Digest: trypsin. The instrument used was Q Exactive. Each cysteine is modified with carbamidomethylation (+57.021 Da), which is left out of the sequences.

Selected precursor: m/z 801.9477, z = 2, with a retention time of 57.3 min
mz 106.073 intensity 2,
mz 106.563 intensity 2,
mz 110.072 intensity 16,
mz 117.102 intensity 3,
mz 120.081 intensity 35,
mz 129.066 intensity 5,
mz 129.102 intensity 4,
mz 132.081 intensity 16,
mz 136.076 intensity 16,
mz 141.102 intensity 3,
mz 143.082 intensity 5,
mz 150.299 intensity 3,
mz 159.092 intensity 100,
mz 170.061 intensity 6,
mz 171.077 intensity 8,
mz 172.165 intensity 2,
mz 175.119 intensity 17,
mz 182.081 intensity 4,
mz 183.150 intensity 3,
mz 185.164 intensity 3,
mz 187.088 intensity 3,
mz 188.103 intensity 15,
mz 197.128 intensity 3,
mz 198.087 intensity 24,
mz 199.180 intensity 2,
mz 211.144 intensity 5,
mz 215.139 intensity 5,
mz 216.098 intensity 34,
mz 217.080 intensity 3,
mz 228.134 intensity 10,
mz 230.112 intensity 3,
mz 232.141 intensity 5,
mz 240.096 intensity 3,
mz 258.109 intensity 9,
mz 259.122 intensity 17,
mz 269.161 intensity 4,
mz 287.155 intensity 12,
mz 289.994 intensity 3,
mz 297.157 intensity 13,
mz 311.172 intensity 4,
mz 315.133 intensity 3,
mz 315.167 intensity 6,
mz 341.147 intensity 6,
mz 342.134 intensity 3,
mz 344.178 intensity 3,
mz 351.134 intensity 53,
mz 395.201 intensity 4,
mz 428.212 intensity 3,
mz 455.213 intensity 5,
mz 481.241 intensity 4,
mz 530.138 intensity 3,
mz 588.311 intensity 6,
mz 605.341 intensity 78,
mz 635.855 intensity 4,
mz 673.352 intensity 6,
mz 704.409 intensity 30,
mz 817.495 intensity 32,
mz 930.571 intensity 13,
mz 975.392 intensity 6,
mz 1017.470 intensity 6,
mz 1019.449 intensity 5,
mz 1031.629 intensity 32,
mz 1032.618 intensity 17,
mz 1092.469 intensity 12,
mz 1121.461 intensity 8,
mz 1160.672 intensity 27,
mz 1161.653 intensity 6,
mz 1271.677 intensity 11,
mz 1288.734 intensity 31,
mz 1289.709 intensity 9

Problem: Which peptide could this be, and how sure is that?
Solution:
  NTVQETLLVPLYGR [99%]

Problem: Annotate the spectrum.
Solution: y5 = 605.341, b2 = 216.098, y9 = 1031.629, y7 = 817.495, y11 = 1288.734, y6 = 704.409, y10 = 1160.672, b2-H2O = 198.087, y1 = 175.119, Y immonium = 136.076, a2 = 188.103, b3-H2O = 297.157, y8 = 930.571, int. VQ = 228.134, int. QE = 258.109, y5-NH3 = 588.311, b3 = 315.167, y2 = 232.141, int. TL = 215.139, int. PL = 211.144, y3 = 395.201, int. VP = 197.128, int. PL-CO = 183.150, int. QE-H2O = 240.096, int. QE-CO = 230.112